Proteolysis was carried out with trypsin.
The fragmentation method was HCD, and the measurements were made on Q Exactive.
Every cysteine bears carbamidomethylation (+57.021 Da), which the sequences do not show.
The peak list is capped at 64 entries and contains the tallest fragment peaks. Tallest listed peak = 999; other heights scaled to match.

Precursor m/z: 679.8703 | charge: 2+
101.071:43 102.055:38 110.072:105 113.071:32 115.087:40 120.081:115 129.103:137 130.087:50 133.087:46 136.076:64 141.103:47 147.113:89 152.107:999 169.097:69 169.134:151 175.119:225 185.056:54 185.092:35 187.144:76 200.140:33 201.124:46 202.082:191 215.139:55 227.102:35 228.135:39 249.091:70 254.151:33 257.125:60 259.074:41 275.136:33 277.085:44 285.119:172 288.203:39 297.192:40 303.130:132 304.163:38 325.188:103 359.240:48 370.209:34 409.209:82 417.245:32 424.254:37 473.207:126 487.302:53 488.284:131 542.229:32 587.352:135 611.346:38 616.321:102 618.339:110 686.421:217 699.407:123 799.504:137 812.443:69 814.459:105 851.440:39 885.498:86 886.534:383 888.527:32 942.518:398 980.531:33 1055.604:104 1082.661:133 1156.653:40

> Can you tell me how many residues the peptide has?
The peptide is 11 residues long.

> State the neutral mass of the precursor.
It is 1357.726 Da, since (m/z − 1.00728) × 2 gives that value.

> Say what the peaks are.
175.119 (y1), 304.163 (y2), 417.245 (y3), 488.284 (y4), 587.352 (y5), 686.421 (y6), 799.504 (y7), 886.534 (y8), 1082.661 (y9), 277.085 (b2), 473.207 (b3), 259.074 (b2-H2O), 409.209 (b3-CH4SO), 542.229 (b4-H2O), 249.091 (a2), 102.055 (Imm-E)

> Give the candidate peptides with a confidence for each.
M[+15.9949]EK[+68.0262]SIVVAIER - 99%

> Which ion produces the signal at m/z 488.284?
m/z 488.284 is labelled y4, which refers to the last 4 residues (AIER), charge 1+.

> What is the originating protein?
Small ribosomal subunit protein uS17 (rpsQ, P0AG65), residues 17 to 27.

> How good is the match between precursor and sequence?
Calculated m/z 679.8710 implies an error of -1.1 ppm.